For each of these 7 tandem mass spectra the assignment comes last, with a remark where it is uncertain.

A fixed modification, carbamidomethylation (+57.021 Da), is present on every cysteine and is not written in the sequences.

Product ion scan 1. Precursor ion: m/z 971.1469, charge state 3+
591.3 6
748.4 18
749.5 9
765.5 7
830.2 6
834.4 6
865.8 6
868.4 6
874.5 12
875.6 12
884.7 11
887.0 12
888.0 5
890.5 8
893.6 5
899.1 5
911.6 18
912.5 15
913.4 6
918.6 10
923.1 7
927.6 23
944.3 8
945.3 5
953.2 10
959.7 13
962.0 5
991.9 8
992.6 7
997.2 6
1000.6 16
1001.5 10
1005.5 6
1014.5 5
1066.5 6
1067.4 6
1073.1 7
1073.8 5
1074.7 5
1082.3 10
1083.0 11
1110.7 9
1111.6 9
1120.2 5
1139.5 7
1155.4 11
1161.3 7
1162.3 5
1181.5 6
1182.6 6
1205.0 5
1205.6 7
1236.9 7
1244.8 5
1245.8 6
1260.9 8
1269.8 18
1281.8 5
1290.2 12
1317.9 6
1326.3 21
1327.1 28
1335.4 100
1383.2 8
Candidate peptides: {"DIQNHLFIEAGQYNEN(deam)LYGTSVASVK": 0.45, "DIQNHLFIEAGQYNENLYGTSVASVK with an M+1 precursor": 0.25, "DIQNHLFIEAGQYN(deam)ENLYGTSVASVK": 0.10}
Fragment assignments, taking the likeliest candidate: 748.4 y8, 749.5 y8 isotope, 868.4 b7, 887.0 b15++, 911.6 y9, 1110.7 b9, 1290.2 b23++, 1383.2 b25++

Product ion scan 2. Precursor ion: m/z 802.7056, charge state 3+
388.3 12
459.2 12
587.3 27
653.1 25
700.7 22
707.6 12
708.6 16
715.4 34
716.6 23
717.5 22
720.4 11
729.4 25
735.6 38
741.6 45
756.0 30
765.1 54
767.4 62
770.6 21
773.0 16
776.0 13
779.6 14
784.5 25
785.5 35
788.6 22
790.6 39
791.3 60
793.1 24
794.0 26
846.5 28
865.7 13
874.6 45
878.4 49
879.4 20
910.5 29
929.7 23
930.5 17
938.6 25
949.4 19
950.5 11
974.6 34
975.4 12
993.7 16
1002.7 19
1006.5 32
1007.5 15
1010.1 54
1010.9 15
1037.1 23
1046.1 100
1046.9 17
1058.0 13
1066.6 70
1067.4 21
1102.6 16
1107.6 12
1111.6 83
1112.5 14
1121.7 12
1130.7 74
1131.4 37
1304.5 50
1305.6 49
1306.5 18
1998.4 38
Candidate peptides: {"ALMSQQN(deam)GHSDETGAYQQALQK": 0.70}
Fragment assignments: 388.3 y3, 459.2 y4, 587.3 y5, 700.7 b13++, 715.4 y6, 729.4 b14++, 741.6 y20+++, 756.0 b15-H2O++, 765.1 b15++, 788.6 y14++, 846.5 b16++, 874.6 y16++, 878.4 y7, 879.4 y7 isotope, 910.5 b17++, 938.6 y17++, 949.4 y8, 950.5 y8 isotope, 974.6 b18++, 1002.7 y18++, 1006.5 y9, 1007.5 y9 isotope, 1010.1 b19++, 1037.1 y19-H2O++, 1046.1 y19++, 1066.6 b20++, 1102.6 y20-H2O++, 1107.6 y10, 1111.6 y20++, 1121.7 b21-H2O++, 1130.7 b21++

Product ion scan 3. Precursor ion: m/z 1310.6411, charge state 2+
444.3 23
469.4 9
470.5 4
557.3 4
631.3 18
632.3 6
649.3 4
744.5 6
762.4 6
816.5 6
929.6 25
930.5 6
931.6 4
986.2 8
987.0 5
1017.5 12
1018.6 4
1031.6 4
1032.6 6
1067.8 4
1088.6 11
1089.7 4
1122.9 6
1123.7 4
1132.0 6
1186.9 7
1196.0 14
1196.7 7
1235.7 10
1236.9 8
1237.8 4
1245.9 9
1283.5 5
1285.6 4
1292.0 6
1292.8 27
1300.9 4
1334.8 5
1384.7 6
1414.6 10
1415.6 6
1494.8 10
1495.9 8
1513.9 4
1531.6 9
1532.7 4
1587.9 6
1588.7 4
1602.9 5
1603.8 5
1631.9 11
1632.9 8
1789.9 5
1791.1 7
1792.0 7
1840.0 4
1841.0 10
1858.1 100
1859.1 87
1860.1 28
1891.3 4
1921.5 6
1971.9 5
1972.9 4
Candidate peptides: {"EVEQYIPEHCVFASNTSALPISK with an M+1 precursor": 0.99}
Theoretical neutral mass: 2618.2687 Da
Fragment assignments: 444.3 y4, 469.4 b4-NH3, 557.3 y5, 631.3 b5-H2O, 649.3 b5, 744.5 b6-H2O, 762.4 b6, 816.5 y8, 929.6 y17++, 930.5 y9, 931.6 y9 isotope, 986.2 y18++, 1017.5 y10, 1018.6 y10 isotope, 1067.8 y19++, 1088.6 y11, 1089.7 y11 isotope, 1196.0 y21++, 1235.7 y12, 1245.9 y22++, 1285.6 b10, 1334.8 y13, 1384.7 b11, 1494.8 y14, 1495.9 y14 isotope, 1531.6 b12, 1532.7 b12 isotope, 1602.9 b13, 1603.8 b13 isotope, 1631.9 y15, 1632.9 y15 isotope, 1840.0 y17-H2O, 1858.1 y17, 1859.1 y17 isotope

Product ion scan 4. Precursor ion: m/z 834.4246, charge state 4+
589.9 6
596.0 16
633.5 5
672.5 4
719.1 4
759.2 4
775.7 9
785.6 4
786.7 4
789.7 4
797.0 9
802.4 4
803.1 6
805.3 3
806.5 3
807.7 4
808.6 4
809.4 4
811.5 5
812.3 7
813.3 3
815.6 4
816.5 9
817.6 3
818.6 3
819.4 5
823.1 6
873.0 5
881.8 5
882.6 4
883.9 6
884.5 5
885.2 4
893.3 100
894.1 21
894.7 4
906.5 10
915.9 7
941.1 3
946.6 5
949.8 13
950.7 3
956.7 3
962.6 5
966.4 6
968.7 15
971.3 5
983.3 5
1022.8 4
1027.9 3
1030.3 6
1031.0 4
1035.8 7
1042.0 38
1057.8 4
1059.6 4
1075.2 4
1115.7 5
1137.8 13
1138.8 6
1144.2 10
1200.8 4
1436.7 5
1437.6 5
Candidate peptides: {"FGEWIDVVIDDFLPTQNNQLIYIHSQTK with an M+1 precursor": 0.75}
Fragment assignments: 596.0 y15+++, 775.7 b13++, 797.0 y20+++, 893.3 y15++, 946.6 b8, 949.8 y16++, 1059.6 b9, 1137.8 y19++, 1436.7 b12, 1437.6 b12 isotope

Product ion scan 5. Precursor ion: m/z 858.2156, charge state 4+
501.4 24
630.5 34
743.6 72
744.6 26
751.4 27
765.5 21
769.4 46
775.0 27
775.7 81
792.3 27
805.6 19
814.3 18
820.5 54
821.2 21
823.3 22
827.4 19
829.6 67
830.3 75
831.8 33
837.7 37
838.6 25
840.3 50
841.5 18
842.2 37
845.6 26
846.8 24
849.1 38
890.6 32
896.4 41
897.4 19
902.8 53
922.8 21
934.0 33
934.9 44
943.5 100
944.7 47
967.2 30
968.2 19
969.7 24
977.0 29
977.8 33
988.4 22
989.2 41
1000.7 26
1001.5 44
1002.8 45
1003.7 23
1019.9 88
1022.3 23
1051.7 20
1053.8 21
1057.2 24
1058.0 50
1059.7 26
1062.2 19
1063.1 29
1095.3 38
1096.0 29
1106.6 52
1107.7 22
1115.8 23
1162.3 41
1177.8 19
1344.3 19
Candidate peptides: {"MKDVLQITPHEIKDTLIEM(ox)AYSLIEAGLIK with an M+1 precursor": 0.50, "M(ox)KDVLQITPHEIKDTLIEMAYSLIEAGLIK with an M+1 precursor": 0.30, "MKDVLQ(deam)ITPHEIKDTLIEM(ox)AYSLIEAGLIK": 0.10}
Fragment assignments, taking the likeliest candidate: 501.4 y5, 630.5 y6, 743.6 y7, 744.6 y7 isotope, 829.6 b21+++, 896.4 b23+++, 934.0 b24+++, 943.5 y9, 944.7 y9 isotope, 977.0 b25+++, 1000.7 b26+++, 1019.9 b27+++, 1095.3 b29+++, 1106.6 y10, 1107.7 y10 isotope, 1162.3 b20++, 1177.8 y11

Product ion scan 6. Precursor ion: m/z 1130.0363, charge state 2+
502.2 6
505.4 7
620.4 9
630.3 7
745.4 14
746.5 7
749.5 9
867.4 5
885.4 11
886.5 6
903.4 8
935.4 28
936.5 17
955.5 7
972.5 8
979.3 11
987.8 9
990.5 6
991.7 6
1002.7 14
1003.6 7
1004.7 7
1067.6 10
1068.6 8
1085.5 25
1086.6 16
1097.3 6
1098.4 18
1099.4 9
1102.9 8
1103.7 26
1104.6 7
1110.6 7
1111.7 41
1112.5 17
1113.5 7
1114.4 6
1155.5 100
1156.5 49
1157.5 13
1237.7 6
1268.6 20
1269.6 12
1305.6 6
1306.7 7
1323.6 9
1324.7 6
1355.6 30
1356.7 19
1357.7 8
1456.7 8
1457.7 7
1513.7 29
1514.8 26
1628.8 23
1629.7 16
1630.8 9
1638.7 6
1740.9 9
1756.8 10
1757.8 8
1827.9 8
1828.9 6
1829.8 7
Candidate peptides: {"SPVFAQDGTSIGYWEDLSGTK with an M+1 precursor": 0.99}
Theoretical neutral mass: 2257.0539 Da
Fragment assignments: 502.2 b5, 505.4 y5, 620.4 y6, 630.3 b6, 745.4 b7, 746.5 b7 isotope, 749.5 y7, 885.4 b9-H2O, 903.4 b9, 935.4 y8, 936.5 y8 isotope, 972.5 b10-H2O, 987.8 y18++, 990.5 b10, 1085.5 b11-H2O, 1086.6 b11-H2O isotope, 1098.4 y9, 1099.4 y9 isotope, 1103.7 b11, 1104.6 b11 isotope, 1155.5 y10, 1156.5 y10 isotope, 1268.6 y11, 1269.6 y11 isotope, 1305.6 b13-H2O, 1306.7 b13-NH3, 1323.6 b13, 1324.7 b13 isotope, 1355.6 y12, 1356.7 y12 isotope, 1456.7 y13, 1457.7 y13 isotope, 1513.7 y14, 1514.8 y14 isotope, 1628.8 y15, 1629.7 y15 isotope, 1638.7 b15, 1756.8 y16, 1757.8 y16 isotope, 1827.9 y17, 1828.9 y17 isotope

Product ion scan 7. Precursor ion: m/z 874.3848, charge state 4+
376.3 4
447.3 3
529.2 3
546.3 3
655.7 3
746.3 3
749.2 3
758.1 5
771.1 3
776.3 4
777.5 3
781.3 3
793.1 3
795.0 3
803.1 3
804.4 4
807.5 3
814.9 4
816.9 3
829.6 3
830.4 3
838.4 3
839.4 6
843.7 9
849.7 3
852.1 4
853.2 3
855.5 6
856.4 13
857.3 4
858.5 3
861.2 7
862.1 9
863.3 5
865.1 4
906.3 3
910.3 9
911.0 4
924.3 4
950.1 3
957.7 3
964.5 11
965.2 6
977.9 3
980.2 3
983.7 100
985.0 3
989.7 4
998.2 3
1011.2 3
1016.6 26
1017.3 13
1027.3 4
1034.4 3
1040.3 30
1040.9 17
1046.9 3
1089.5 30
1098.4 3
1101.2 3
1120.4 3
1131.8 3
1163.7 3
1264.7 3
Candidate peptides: {"NNFAVGYEASDFTIHTNVN(deam)DGAEYCGSIYHK": 0.55, "NNFAVGYEASDFTIHTN(deam)VNDGAEYCGSIYHK": 0.15}
Fragment assignments, taking the likeliest candidate: 376.3 b3, 529.2 b5-NH3, 546.3 b5, 843.7 y22+++, 983.7 y17++, 1017.3 y27+++, 1027.3 y8, 1040.3 y18++, 1040.9 y28+++, 1089.5 y29+++

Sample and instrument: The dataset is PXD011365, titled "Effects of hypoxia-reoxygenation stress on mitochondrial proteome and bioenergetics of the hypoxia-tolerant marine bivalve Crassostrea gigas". Sample origin: Magallana gigas. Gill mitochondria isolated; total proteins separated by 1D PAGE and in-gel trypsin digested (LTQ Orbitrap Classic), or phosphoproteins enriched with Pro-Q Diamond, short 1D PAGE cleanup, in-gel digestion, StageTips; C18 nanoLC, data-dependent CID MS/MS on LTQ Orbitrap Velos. The digest was prepared with trypsin. Fragment masses are of low resolution, good to about 0.5 m/z.